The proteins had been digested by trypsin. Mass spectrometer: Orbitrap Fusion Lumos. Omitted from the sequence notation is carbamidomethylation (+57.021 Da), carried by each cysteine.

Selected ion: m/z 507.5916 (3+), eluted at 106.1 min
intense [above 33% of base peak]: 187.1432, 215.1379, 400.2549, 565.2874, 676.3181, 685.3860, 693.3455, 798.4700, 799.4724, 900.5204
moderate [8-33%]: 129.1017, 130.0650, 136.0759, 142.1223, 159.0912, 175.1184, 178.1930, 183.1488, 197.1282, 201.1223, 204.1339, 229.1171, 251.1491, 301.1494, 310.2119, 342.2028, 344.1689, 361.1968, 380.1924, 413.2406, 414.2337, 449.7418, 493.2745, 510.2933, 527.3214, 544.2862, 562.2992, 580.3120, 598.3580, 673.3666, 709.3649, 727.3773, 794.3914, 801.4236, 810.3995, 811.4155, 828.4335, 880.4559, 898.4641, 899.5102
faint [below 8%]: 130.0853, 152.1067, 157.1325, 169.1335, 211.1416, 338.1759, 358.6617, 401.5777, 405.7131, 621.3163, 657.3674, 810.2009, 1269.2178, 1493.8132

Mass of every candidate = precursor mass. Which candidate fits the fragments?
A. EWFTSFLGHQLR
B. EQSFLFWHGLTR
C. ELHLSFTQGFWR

C fits best. In terms of matched b and y ions, the counts are 1 for A, 1 for B and 10 for C.

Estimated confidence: 99%
Identified fragments:
| m/z | ion |
|---|---|
| 159.0912 | imm W |
| 175.1184 | y1 |
| 215.1379 | a2 |
| 344.1689 | y2-NH3 |
| 361.1968 | y2 |
| 380.1924 | b3 |
| 405.7131 | b7-H2O++ |
| 493.2745 | b4 |
| 562.2992 | b5-H2O |
| 565.2874 | y4 |
| 580.3120 | b5 |
| 676.3181 | y5-NH3 |
| 693.3455 | y5 |
| 709.3649 | b6-H2O |
| 727.3773 | b6 |
| 794.3914 | y6 |
| 828.4335 | b7 |